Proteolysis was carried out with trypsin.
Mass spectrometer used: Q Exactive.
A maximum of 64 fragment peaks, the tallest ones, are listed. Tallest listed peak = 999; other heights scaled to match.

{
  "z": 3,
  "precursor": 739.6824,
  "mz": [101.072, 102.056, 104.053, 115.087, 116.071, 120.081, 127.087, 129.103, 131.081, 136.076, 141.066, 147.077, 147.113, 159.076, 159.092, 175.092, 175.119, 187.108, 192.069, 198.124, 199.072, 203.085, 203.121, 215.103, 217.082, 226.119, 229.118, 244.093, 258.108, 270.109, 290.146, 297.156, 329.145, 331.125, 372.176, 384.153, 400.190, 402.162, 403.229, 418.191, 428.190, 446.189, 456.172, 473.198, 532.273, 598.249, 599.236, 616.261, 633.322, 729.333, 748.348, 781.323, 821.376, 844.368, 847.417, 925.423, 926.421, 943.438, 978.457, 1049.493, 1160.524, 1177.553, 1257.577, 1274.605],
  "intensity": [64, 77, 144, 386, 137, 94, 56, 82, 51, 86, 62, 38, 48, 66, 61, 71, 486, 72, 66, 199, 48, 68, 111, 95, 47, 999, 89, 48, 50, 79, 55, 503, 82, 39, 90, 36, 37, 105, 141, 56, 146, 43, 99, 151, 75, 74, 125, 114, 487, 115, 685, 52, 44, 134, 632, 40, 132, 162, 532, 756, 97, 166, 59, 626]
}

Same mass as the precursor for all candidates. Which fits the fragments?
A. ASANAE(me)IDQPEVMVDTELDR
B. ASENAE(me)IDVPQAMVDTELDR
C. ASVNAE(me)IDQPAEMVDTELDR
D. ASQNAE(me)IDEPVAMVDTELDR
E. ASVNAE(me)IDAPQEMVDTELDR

B, i.e. ASENAE(me)IDVPQAMVDTELDR. Matching b and y ions: 9 for A, 17 for B, 9 for C, 10 for D and 9 for E.

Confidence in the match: 90%
Identified fragments: 101.072: imm Q; 102.056: imm E; 104.053: imm M; 131.081: a2; 141.066: b2-H2O; 159.076: b2; 175.092: int(AM-CO); 175.119: y1; 187.108: int(AE(me)-CO); 198.124: int(PQ-CO); 199.072: int(SE-H2O); 203.085: int(AM); 215.103: int(AE(me)); 217.082: int(SE); 226.119: int(PQ); 229.118: int(ID); 244.093: int(EN); 270.109: b3-H2O; 290.146: y2; 297.156: int(PQA); 329.145: int(NAE(me)); 331.125: int(SEN); 372.176: int(E(me)ID); 384.153: b4-H2O; 402.162: b4; 403.229: y3; 456.172: b5-NH3; 473.198: b5; 532.273: y4; 598.249: b6-H2O; 599.236: b6-NH3; 616.261: b6; 633.322: y5; 748.348: y6; 844.368: b8; 847.417: y7; 925.423: b9-H2O; 943.438: b9; 978.457: y8; 1049.493: y9; 1160.524: y10-NH3; 1177.553: y10; 1257.577: y11-NH3; 1274.605: y11